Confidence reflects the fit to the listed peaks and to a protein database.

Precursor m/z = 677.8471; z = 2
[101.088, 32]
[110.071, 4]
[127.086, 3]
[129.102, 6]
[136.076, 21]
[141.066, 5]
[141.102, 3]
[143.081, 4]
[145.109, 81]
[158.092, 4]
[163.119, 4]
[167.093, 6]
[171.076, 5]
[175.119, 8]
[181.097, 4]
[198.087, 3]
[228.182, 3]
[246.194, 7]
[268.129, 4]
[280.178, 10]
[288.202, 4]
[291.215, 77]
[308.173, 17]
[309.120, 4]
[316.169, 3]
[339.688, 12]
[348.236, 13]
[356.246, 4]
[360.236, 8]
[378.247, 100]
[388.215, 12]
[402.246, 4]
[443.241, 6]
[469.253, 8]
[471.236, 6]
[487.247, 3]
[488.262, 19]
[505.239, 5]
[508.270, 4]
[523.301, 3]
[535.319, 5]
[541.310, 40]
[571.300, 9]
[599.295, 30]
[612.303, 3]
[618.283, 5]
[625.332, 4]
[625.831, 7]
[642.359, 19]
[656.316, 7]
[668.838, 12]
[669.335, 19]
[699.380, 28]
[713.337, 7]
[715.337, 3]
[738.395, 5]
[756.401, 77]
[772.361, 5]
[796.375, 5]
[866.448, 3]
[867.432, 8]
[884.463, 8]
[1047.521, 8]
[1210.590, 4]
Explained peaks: 291.22 y1, 378.25 y2, 541.31 y3, 642.36 y4, 699.38 y5, 756.40 y6, 884.46 y7, 1047.52 y8, 308.17 b1, 471.24 b2, 599.30 b3, 656.32 b4, 713.34 b5, 360.24 y2-H2O, 523.30 y3-H2O, 625.33 y4-NH3, 738.40 y6-H2O, 866.45 y7-H2O, 867.43 y7-NH3, 796.38 b6-H2O, 280.18 a1, 443.24 a2, 571.30 a3, 668.84 p-H2O++, 669.34 p-NH3++, 136.08 immonium Y, 145.11 whole tag
Peptide call: (+144.10)-YYQGGTYSK(+144.10) [0.99]
Mods: an iTRAQ 4-plex tag on the N-terminus and an iTRAQ 4-plex tag on K9
Molecular formula: C57[13C]6H91N13[15N]2O18
Calculated mass: 1353.6809 Da
Precursor error: -0.9 ppm
Share of listed intensity explained: 73%
Cleavages seen: 8 of 8
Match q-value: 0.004
Protein: Fibrinogen gamma chain (FGG, P02679)
Position in protein: 374-382
Organism: Homo sapiens
Precursor neutral mass: 1353.680 Da
Cleavage: one end was not made by the enzyme
Residues the ladder does not order: none

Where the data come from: The sample was prepared from Homo sapiens. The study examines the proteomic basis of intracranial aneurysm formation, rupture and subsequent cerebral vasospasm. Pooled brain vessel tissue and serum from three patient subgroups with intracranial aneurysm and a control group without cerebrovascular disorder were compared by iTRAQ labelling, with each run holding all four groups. Digested with trypsin. Acquired on LTQ Orbitrap with HCD.